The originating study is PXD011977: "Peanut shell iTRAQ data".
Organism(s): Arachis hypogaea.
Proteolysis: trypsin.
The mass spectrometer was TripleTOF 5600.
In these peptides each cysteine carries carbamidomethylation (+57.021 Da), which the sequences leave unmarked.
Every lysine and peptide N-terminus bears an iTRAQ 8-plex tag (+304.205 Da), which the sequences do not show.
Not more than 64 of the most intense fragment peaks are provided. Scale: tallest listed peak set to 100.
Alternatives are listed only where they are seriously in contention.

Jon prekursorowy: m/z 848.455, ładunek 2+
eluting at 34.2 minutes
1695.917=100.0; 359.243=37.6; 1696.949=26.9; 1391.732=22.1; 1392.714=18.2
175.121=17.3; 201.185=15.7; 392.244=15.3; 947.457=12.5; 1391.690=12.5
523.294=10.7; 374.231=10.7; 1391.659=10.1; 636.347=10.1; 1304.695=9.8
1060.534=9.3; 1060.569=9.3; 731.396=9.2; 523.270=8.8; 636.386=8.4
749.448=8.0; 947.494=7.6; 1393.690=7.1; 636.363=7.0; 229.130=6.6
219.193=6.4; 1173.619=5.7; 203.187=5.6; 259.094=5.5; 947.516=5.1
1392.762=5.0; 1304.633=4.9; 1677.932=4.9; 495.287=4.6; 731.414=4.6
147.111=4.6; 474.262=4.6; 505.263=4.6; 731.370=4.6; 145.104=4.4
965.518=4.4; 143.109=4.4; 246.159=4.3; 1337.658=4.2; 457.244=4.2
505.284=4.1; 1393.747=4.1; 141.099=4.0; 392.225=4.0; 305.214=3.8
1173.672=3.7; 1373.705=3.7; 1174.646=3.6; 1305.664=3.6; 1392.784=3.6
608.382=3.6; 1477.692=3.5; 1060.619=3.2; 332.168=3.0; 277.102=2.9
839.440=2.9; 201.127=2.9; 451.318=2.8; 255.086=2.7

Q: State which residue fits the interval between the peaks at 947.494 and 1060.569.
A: A residue mass of 113.084, that of leucine or isoleucine (L/I), matches the observed gap of 113.075.

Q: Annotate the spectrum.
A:
| m/z | ion |
|---|---|
| 175.121 | y1 +R |
| 246.159 | y2 +A |
| 359.243 | y3 +L |
| 474.262 | y4 +D |
| 731.396 | y7 +SGI |
| 947.494 | y9 +SE |
| 1060.569 | y10 +L |
| 1173.672 | y11 +L |
| 1304.695 | y12 +M |
| 392.244 | b1 +S |
| 523.294 | b2 +M |
| 636.363 | b3 +L |
| 749.448 | b4 +L |
| 965.518 | b6 +SE |
| 229.130 | y2-NH3 |
| 457.244 | y4-NH3 |
| 505.284 | b2-H2O |
| 947.516 | b6-H2O |
| 495.287 | a2 |
| 608.382 | a3 |
| 305.214 | tag ion |

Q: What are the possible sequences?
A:
* SMLLSESGIDLAR, secure, 99%

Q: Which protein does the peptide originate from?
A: ACT domain-containing protein (Ahy_B03g068763, A0A445AAT5), residues 617 to 629 (shared; other genes: 1).

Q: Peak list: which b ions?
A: b1, b2, b3, b4 and b6.